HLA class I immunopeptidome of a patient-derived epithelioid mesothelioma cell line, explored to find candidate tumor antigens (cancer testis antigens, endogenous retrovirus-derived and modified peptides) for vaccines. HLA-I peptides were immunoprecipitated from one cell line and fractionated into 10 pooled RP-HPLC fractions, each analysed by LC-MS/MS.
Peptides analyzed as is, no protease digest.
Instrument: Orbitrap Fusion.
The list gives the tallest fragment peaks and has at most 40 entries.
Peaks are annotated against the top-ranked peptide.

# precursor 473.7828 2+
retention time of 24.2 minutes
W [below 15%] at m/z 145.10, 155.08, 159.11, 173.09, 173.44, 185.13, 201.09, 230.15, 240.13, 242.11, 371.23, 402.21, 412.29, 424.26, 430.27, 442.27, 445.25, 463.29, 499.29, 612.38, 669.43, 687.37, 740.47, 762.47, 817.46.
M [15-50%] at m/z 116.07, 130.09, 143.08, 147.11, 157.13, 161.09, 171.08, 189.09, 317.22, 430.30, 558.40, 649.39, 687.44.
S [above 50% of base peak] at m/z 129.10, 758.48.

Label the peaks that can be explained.
129.10,y1-H2O
130.09,y1-NH3
145.10,int TA-CO
147.11,y1
155.08,int TA-H2O
161.09,a2
171.08,b2-H2O
173.09,int TA
189.09,b2
201.09,int AE
242.11,b3-H2O
317.22,y3
371.23,y7-NH3++
412.29,y4-H2O
430.27,y8++
430.30,y4
442.27,int AEKL
558.40,y5
669.43,y6-H2O
687.37,b7
687.44,y6
740.47,y7-H2O
758.48,y7

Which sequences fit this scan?
STAEKLGLK (0.99)

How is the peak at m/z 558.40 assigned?
m/z 558.40, ion y5, the last 5 residues (KLGLK), charge 1+.

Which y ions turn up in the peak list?
y1, y3, y4, y5, y6, y7 and y8.